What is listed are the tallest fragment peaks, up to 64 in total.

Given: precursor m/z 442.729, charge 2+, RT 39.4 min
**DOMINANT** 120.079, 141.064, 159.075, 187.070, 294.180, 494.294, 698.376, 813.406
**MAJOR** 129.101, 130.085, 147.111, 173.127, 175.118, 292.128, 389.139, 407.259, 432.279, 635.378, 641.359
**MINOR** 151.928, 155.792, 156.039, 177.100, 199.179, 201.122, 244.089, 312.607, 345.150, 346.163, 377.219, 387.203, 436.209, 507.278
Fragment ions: 698.38 [y6] | 159.08 [a2] | 120.08 [immonium F] | 294.18 [y2] | 813.41 [y7] | 187.07 [b2] | 494.29 [y4] | 147.11 [y1] | 129.10 [y1-18] | 292.13 [int GFS] | 130.09 [y1-17] | 641.36 [y5] | 173.13 [int SI-28] | 407.26 [y3] | 201.12 [int SI] | 244.09 [b3]
Best hit: AN[Deamidated]GFSIFK, 99%
Modifications: deamidation on N2; Calculated mass: 883.4440 Da; Matched intensity: 68%; Cleavages seen: 7 of 7; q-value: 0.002; Observed mass: 883.443 Da; Residues the ladder does not order: none

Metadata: Peptides were generated by digestion with trypsin. These are HCD spectra acquired on Orbitrap Exploris 480.